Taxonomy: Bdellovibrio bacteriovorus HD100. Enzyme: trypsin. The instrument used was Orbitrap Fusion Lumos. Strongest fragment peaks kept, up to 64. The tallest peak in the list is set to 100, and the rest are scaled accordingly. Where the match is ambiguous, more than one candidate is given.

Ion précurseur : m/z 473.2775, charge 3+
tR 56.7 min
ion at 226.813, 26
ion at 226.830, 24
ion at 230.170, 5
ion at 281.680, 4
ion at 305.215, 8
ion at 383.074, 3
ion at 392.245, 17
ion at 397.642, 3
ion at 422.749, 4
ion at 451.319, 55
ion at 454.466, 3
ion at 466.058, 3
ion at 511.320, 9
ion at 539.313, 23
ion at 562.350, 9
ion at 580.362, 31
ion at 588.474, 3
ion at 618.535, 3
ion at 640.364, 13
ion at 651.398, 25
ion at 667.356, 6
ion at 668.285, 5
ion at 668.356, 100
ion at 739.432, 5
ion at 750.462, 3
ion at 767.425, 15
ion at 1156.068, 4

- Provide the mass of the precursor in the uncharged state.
  1416.811 Da. Working: subtract the proton mass 1.00728 from the m/z, then multiply by 3.

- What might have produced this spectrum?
    (tmtpro)-SFEVAEK(tmtpro), high, 99%

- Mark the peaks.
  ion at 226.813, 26 ?
ion at 226.830, 24 ?
ion at 230.170, 5 ?
ion at 281.680, 4 y2-H2O 2+
ion at 305.215, 8 intact tag
ion at 383.074, 3 ?
ion at 392.245, 17 b1
ion at 397.642, 3 ?
ion at 422.749, 4 ?
ion at 451.319, 55 y1
ion at 454.466, 3 ?
ion at 466.058, 3 ?
ion at 511.320, 9 a2
ion at 539.313, 23 b2
ion at 562.350, 9 y2-H2O
ion at 580.362, 31 y2
ion at 588.474, 3 ?
ion at 618.535, 3 ?
ion at 640.364, 13 a3
ion at 651.398, 25 y3
ion at 667.356, 6 ?
ion at 668.285, 5 ?
ion at 668.356, 100 b3
ion at 739.432, 5 a4
ion at 750.462, 3 y4
ion at 767.425, 15 b4
ion at 1156.068, 4 ?

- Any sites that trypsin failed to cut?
  None were missed.

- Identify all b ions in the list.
  b1, b2, b3 and b4.